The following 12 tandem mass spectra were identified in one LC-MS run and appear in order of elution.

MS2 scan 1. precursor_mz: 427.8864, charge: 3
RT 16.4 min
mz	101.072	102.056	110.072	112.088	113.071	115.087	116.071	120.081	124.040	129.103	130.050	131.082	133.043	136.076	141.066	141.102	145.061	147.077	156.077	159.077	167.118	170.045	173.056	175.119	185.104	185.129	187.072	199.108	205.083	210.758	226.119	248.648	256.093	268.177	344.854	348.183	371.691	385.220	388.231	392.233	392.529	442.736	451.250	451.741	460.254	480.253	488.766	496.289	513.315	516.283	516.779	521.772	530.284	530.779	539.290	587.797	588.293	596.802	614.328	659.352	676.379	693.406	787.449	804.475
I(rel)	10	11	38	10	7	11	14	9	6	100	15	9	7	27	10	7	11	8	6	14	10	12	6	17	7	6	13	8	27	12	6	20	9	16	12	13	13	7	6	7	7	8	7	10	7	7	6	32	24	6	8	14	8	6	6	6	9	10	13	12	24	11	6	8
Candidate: KRLDYKDGTDA (confident)
Mass error: +1.0 ppm; Observed mass: 1280.637 Da; Residues the ladder does not order: K1-D4
Annotated peaks:
  205.083 y2+
  513.315 b4+
  676.379 b5+
  804.475 b6+
  460.254 b7++
  488.766 b8++
  539.290 b9++
  596.802 b10++
  187.072 y2-H2O+
  268.177 b2-NH3+
  496.289 b4-NH3+
  248.648 b4-NH3++
  659.352 b5-NH3+
  787.449 b6-NH3+
  451.250 b7-H2O++
  451.741 b7-NH3++
  480.253 b8-NH3++
  530.284 b9-H2O++
  530.779 b9-NH3++
  587.797 b10-H2O++
  588.293 b10-NH3++
  385.220 int(RLD)
  112.088 R-NH3 immonium
  136.076 Y immonium

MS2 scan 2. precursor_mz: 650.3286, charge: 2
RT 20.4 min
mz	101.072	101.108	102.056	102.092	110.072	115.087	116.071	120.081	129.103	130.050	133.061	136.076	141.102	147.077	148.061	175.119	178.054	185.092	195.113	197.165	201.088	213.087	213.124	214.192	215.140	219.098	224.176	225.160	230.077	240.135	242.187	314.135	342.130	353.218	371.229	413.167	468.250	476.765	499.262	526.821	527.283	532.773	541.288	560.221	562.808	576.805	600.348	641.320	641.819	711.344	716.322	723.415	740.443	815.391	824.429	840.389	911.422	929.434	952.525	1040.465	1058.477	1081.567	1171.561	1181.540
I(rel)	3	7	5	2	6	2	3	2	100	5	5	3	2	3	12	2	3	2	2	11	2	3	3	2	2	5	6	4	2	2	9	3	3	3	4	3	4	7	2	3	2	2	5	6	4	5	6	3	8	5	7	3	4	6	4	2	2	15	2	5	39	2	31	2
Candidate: KLENVRPDEAE (fairly confident)
Mass error: -3.1 ppm; Observed mass: 1298.643 Da; Residues the ladder does not order: P7-D8
Annotated peaks:
  148.061 y1+
  219.098 y2+
  560.221 y5+
  716.322 y6+
  815.391 y7+
  929.434 y8+
  1058.477 y9+
  1171.561 y10+
  242.187 b2+
  371.229 b3+
  740.443 b6+
  952.525 b8+
  476.765 b8++
  1081.567 b9+
  541.288 b9++
  576.805 b10++
  130.050 y1-H2O+
  201.088 y2-H2O+
  911.422 y8-H2O+
  1040.465 y9-H2O+
  224.176 b2-H2O+
  225.160 b2-NH3+
  353.218 b3-H2O+
  468.250 b4-NH3+
  723.415 b6-NH3+
  532.773 b9-NH3++
  101.108 a1+
  214.192 a2+
  641.320 precursor-H2O++
  641.819 precursor-NH3++
  185.092 int(PD-CO)
  213.087 int(PD)
  342.130 int(PDE)
  413.167 int(PDEA)
  499.262 int(ENVR)
  102.056 E immonium

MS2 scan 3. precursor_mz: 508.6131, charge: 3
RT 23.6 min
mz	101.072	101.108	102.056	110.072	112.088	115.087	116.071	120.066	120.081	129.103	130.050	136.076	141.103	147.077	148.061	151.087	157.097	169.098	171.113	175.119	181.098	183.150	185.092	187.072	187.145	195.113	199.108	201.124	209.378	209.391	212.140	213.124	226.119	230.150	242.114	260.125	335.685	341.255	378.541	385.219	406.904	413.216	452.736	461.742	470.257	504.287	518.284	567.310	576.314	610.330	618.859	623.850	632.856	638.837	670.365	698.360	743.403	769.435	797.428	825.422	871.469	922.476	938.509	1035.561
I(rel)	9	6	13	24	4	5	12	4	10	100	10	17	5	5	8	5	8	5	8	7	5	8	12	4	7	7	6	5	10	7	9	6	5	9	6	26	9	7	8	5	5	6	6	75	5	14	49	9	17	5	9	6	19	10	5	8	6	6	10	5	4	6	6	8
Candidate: KTPPAGTQVRDLPSG (fairly confident)
Mass error: +4.7 ppm; Observed mass: 1522.817 Da; Residues the ladder does not order: P3-T7, V9-D11, P13-G15
Annotated peaks:
  260.125 y3+
  743.403 y7+
  871.469 y8+
  698.360 y14++
  230.150 b2+
  576.314 b11++
  632.856 b12++
  242.114 y3-H2O+
  638.837 y13-H2O++
  212.140 b2-H2O+
  213.124 b2-NH3+
  567.310 b11-H2O++
  623.850 b12-H2O++
  101.108 a1+
  101.072 Q immonium
  112.088 R-NH3 immonium

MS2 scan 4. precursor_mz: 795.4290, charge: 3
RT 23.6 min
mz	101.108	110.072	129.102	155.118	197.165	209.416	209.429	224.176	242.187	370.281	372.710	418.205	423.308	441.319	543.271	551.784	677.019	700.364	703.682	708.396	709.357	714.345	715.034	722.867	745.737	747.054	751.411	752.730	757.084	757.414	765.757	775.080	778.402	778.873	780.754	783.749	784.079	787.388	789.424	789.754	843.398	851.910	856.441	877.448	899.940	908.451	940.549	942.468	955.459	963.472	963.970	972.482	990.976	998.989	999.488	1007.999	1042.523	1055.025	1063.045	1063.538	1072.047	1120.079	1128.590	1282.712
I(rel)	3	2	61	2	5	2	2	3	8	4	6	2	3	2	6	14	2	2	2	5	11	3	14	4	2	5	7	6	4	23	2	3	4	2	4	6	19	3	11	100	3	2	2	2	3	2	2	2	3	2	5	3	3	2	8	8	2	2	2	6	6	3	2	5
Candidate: KLKAQLEEARDQTEAVRREN (confident)
Mass error: +3.5 ppm; Observed mass: 2383.265 Da; Residues the ladder does not order: A9-D11, Q12-E14, A15-R17, R18-N20
Annotated peaks:
  418.205 y3+
  372.710 y6++
  551.784 y9++
  722.867 y12++
  787.388 y13++
  851.910 y14++
  908.451 y15++
  972.482 y16++
  1007.999 y17++
  1072.047 y18++
  715.034 y18+++
  1128.590 y19++
  752.730 y19+++
  242.187 b2+
  370.281 b3+
  441.319 b4+
  940.549 b8+
  1282.712 b11+
  543.271 y9-NH3++
  778.873 y13-NH3++
  843.398 y14-NH3++
  899.940 y15-NH3++
  963.472 y16-H2O++
  963.970 y16-NH3++
  998.989 y17-H2O++
  999.488 y17-NH3++
  1063.045 y18-H2O++
  1063.538 y18-NH3++
  1120.079 y19-NH3++
  224.176 b2-H2O+
  423.308 b4-H2O+
  101.108 a1+
  789.424 precursor-H2O+++
  789.754 precursor-NH3+++

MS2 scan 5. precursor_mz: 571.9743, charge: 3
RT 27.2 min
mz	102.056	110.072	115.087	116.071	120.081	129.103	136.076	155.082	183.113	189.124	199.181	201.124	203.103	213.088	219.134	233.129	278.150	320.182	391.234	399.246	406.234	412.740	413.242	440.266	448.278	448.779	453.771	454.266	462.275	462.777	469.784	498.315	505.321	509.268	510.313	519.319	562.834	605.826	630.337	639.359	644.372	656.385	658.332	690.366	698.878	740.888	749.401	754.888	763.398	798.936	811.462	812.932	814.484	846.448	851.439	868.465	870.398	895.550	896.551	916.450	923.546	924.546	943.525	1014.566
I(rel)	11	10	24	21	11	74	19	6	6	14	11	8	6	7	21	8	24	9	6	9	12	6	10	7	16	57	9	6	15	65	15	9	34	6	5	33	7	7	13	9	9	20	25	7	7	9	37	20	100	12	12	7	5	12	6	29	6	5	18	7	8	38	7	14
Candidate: KVRASNPDWRVSEVA (fairly confident)
Mass error: +3.1 ppm; Observed mass: 1712.901 Da; Residues the ladder does not order: K1-N6, P7-D8, W9-R10, V11-S12
Annotated peaks:
  189.124 y2+
  846.448 y7+
  656.385 b6+
  868.465 b8+
  605.826 b10++
  698.878 b12++
  763.398 b13++
  812.932 b14++
  639.359 b6-NH3+
  320.182 b6-NH3++
  851.439 b8-NH3+
  690.366 b12-NH3++
  754.888 b13-NH3++
  102.056 E immonium

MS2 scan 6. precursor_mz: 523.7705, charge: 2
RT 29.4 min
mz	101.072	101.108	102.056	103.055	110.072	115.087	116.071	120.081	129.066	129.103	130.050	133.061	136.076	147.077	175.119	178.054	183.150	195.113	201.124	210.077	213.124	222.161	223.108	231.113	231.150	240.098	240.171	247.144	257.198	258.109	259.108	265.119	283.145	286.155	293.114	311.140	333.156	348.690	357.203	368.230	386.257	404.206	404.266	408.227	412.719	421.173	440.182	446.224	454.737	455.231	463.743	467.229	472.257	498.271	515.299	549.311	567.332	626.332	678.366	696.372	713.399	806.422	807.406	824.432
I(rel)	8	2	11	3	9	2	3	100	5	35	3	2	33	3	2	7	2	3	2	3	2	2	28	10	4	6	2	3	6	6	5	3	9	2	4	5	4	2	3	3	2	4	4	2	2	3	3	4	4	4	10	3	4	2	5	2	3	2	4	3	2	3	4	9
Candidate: KKFYEQFG (confident)
Mass error: +3.0 ppm; Observed mass: 1045.526 Da; Residues the ladder does not order: F7-G8
Annotated peaks:
  223.108 y2+
  257.198 b2+
  404.266 b3+
  567.332 b4+
  696.372 b5+
  348.690 b5++
  824.432 b6+
  412.719 b6++
  333.156 y3-H2O+
  240.171 b2-NH3+
  386.257 b3-H2O+
  678.366 b5-H2O+
  806.422 b6-H2O+
  807.406 b6-NH3+
  404.206 b6-NH3++
  101.108 a1+
  240.098 int(EQ-H2O)
  258.109 int(EQ)
  265.119 int(YE-CO)
  283.145 int(FY-CO)
  293.114 int(YE)
  311.140 int(FY)
  421.173 int(YEQ)
  440.182 int(FYE)
  101.072 Q immonium
  102.056 E immonium
  120.081 F immonium
  136.076 Y immonium

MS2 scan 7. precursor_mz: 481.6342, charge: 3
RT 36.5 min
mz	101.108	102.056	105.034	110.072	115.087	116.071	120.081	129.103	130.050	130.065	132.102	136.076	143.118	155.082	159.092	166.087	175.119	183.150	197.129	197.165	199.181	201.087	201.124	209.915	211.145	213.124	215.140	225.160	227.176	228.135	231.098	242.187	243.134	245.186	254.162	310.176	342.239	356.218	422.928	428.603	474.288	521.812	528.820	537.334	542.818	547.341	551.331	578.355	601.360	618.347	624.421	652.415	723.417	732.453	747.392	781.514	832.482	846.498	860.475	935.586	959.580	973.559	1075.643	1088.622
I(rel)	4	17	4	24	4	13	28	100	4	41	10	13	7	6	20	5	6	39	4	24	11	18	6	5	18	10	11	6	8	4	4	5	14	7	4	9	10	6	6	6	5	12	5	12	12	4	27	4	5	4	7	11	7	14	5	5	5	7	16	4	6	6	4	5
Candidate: KILEINPRHPLI (confident)
Mass error: +2.7 ppm; Observed mass: 1441.881 Da; Residues the ladder does not order: K1-I2, P7-H9
Annotated peaks:
  132.102 y1+
  245.186 y2+
  342.239 y3+
  732.453 y6+
  846.498 y7+
  959.580 y8+
  1088.622 y9+
  601.360 y10++
  242.187 b2+
  551.331 b9++
  227.176 y2-H2O+
  225.160 b2-NH3+
  474.288 b8-NH3++
  542.818 b9-NH3++
  101.108 a1+
  356.218 int(ILE)
  102.056 E immonium
  110.072 H immonium

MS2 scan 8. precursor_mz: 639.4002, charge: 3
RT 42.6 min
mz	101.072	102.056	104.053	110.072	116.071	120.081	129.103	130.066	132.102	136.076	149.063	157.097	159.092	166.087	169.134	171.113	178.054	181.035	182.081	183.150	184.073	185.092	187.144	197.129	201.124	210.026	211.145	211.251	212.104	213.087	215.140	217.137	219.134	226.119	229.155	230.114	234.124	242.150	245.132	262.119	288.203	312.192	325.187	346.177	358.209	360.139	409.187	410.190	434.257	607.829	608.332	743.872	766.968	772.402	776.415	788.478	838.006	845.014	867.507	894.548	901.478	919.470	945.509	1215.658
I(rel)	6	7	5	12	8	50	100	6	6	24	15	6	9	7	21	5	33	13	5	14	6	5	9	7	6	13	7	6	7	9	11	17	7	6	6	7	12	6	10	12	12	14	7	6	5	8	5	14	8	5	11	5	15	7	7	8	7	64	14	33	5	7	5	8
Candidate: KVGVSPLRIVPPNSALRL (fairly confident)
Mass error: +3.0 ppm; Observed mass: 1915.179 Da; Residues the ladder does not order: G3-V4, S5-V10, P11-L16
Annotated peaks:
  132.102 y1+
  288.203 y2+
  867.507 y8+
  434.257 y8++
  766.968 y14++
  845.014 y16++
  894.548 y17++
  211.145 b2-NH3+

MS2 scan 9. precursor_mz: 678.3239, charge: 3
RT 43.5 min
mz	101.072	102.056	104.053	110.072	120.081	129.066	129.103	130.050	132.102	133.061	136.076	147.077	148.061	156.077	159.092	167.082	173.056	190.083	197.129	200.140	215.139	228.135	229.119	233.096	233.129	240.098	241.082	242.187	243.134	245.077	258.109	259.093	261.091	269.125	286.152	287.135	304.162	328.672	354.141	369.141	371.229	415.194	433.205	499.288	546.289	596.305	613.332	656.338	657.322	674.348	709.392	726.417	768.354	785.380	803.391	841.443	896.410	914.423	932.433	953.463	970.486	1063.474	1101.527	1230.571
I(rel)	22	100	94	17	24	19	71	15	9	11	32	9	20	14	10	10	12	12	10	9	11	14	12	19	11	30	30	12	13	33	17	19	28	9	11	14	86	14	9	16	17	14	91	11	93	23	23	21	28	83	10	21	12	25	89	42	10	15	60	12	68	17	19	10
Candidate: KLEQNLDEMEEQLERE (confident)
Mass error: +3.9 ppm; Observed mass: 2031.950 Da; Residues the ladder does not order: K1-L2
Annotated peaks:
  148.061 y1+
  304.162 y2+
  433.205 y3+
  546.289 y4+
  674.348 y5+
  803.391 y6+
  932.433 y7+
  1063.474 y8+
  242.187 b2+
  371.229 b3+
  499.288 b4+
  613.332 b5+
  726.417 b6+
  841.443 b7+
  970.486 b8+
  1101.527 b9+
  1230.571 b10+
  130.050 y1-H2O+
  286.152 y2-H2O+
  287.135 y2-NH3+
  415.194 y3-H2O+
  656.338 y5-H2O+
  657.322 y5-NH3+
  328.672 y5-H2O++
  785.380 y6-H2O+
  914.423 y7-H2O+
  596.305 b5-NH3+
  709.392 b6-NH3+
  953.463 b8-NH3+
  200.140 int(NL-CO)
  215.139 int(LE-CO)
  228.135 int(NL)
  229.119 int(LD)
  233.096 int(EM-CO)
  240.098 int(EQ-H2O)
  241.082 int(EE-H2O)
  243.134 int(LE)
  245.077 int(DE)
  258.109 int(EQ)
  259.093 int(EE)
  261.091 int(EM)
  101.072 Q immonium
  102.056 E immonium
  104.053 M immonium

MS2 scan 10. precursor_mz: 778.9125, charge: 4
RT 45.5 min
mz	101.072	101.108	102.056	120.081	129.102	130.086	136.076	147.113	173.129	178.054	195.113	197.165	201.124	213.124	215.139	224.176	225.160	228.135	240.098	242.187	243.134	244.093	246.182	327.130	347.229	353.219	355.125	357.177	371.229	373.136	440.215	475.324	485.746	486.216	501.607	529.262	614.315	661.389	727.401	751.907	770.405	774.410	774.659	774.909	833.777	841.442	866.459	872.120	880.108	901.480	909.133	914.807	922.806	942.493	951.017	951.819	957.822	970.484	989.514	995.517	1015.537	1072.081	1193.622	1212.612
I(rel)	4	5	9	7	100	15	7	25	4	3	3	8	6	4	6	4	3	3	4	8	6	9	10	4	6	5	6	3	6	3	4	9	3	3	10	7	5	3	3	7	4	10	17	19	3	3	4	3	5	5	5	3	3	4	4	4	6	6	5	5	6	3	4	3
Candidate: KLEQDINELEVALDSANRARADADKTVK (confident)
Mass error: +1.6 ppm; Observed mass: 3111.621 Da; Residues the ladder does not order: A12-D14, S15-D22, A23-D24
Annotated peaks:
  147.113 y1+
  246.182 y2+
  347.229 y3+
  475.324 y4+
  661.389 y6+
  751.907 y14++
  501.607 y14+++
  901.480 y17++
  951.017 y18++
  1015.537 y19++
  1072.081 y20++
  1193.622 y22++
  833.777 y23+++
  872.120 y24+++
  914.807 y25+++
  957.822 y26+++
  995.517 y27+++
  242.187 b2+
  371.229 b3+
  614.315 b5+
  727.401 b6+
  841.442 b7+
  970.484 b8+
  485.746 b8++
  1212.612 b10+
  880.108 b24+++
  922.806 b25+++
  989.514 b27+++
  129.102 y1-H2O+
  130.086 y1-NH3+
  942.493 y18-NH3++
  224.176 b2-H2O+
  225.160 b2-NH3+
  353.219 b3-H2O+
  101.108 a1+
  774.410 precursor-H2O++++
  774.659 precursor-NH3++++
  173.129 int(TV-CO)
  201.124 int(TV)
  215.139 int(LE-CO)
  228.135 int(IN)
  243.134 int(LE)
  244.093 int(QD)
  355.125 int(EQD-H2O)
  357.177 int(QDI)
  373.136 int(EQD)
  101.072 Q immonium
  102.056 E immonium
  774.909 precursor-NH3++++ isotope

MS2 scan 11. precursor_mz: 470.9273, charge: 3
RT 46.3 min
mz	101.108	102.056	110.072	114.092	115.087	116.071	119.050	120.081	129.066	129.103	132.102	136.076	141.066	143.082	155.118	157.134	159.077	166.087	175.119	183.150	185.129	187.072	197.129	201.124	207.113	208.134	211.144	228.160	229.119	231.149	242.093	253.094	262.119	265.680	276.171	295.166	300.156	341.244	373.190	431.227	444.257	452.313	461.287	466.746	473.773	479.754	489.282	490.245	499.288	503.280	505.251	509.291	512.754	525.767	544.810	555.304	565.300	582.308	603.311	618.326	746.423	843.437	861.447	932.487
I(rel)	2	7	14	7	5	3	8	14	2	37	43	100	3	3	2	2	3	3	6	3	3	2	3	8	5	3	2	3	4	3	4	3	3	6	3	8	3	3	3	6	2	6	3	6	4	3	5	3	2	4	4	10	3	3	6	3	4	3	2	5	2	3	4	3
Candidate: KFNVEKDIAAYI (fairly confident)
Mass error: +3.3 ppm; Observed mass: 1409.760 Da; Residues the ladder does not order: K1-F2, N3-V4, I8-A10
Annotated peaks:
  132.102 y1+
  295.166 y2+
  276.171 b2+
  489.282 b4+
  618.326 b5+
  746.423 b6+
  861.447 b7+
  431.227 b7++
  114.092 y1-H2O+
  373.190 b3-NH3+
  843.437 b7-H2O+
  101.108 a1+
  461.287 a4+
  115.087 int(AA-CO)
  143.082 int(AA)
  157.134 int(IA-CO)
  185.129 int(IA)
  201.124 int(VE-CO)
  229.119 int(VE)
  262.119 int(FN)
  300.156 int(DIA)
  102.056 E immonium
  120.081 F immonium
  136.076 Y immonium

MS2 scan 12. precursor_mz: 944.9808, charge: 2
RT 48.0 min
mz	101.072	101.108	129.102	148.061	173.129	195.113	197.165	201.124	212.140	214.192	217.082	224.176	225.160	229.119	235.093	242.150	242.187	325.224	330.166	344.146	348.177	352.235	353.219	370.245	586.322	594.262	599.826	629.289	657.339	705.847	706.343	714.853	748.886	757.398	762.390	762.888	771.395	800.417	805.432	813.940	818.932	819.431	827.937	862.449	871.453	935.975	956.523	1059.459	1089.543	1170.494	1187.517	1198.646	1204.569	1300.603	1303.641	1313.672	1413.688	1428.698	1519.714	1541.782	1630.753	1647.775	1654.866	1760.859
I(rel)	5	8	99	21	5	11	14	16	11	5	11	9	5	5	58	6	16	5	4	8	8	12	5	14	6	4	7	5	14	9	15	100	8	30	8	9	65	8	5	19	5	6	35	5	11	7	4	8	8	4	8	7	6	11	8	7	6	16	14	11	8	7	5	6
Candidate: KLQSEVDRLEDDLLSE (confident)
Mass error: +2.4 ppm; Observed mass: 1887.947 Da; Residues the ladder does not order: S4-E5, L9-E10
Annotated peaks:
  148.061 y1+
  235.093 y2+
  348.177 y3+
  1089.543 y9+
  1204.569 y10+
  1303.641 y11+
  1519.714 y13+
  1647.775 y14+
  1760.859 y15+
  242.187 b2+
  370.245 b3+
  586.322 b5+
  800.417 b7+
  956.523 b8+
  1198.646 b10+
  599.826 b10++
  1313.672 b11+
  657.339 b11++
  1428.698 b12+
  714.853 b12++
  1541.782 b13+
  771.395 b13++
  1654.866 b14+
  827.937 b14++
  871.453 b15++
  217.082 y2-H2O+
  330.166 y3-H2O+
  1630.753 y14-NH3+
  224.176 b2-H2O+
  225.160 b2-NH3+
  352.235 b3-H2O+
  353.219 b3-NH3+
  705.847 b12-H2O++
  706.343 b12-NH3++
  762.390 b13-H2O++
  762.888 b13-NH3++
  818.932 b14-H2O++
  819.431 b14-NH3++
  862.449 b15-H2O++
  101.108 a1+
  214.192 a2+
  935.975 precursor-H2O++
  173.129 int(LS-CO)
  201.124 int(LS)
  229.119 int(EV)
  242.150 int(LQ)
  344.146 int(EVD)
  101.072 Q immonium

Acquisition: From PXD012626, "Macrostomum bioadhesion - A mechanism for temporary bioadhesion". Source organism: Macrostomum lignano. Experimental condition: strain: DV1; material: tail tissue; extract: deglycosylated. Protease: Lys-N. MS2 spectra: HCD, acquired on Q Exactive.